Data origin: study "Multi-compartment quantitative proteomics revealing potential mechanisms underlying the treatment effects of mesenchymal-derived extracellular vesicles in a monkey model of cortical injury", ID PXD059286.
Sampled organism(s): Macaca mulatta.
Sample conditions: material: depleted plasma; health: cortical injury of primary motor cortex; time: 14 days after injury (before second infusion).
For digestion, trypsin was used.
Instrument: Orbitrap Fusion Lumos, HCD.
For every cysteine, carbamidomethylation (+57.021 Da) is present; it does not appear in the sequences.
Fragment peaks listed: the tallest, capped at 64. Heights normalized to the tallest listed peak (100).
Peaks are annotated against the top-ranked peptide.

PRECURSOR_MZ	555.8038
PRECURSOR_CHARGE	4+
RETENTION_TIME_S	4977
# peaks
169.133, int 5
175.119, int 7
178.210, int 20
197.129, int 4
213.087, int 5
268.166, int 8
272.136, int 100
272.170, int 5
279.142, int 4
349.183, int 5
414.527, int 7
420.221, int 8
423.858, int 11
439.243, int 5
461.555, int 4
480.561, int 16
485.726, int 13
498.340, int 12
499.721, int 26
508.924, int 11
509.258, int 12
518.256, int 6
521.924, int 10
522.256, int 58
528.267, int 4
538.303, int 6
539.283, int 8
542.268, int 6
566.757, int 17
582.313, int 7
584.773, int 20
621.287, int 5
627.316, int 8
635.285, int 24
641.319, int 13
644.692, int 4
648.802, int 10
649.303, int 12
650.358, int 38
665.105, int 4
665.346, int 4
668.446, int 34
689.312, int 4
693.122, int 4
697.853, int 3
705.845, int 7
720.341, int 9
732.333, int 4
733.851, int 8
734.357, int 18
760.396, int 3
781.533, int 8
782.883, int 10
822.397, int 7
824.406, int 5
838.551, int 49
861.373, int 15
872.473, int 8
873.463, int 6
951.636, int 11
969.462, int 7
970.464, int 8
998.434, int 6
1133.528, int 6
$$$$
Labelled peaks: 175.119 y1 | 498.340 y4 | 668.446 y6 | 781.533 y7 | 838.551 y8 | 951.636 y9 | 650.358 y17^3 | 272.136 b2 | 582.313 b5 | 566.757 b9^2 | 635.285 b10^2 | 423.858 b10^3 | 461.555 b11^3 | 720.341 b12^2 | 480.561 b12^3 | 518.256 b13^3 | 213.087 DP internal | 268.166 LGP internal | 732.333 PRGEYE internal
First choice: RDPRGEYEEHLGILGPIIR (very strong, 99%)
Mass error: +2.2 ppm
Matched intensity: 47%
Bonds covered: 9 of 18
Measured neutral mass: 2219.186 Da
Order taken from the database: R1-D2, P3-G5, E6-E9, L14-G15, P16-I18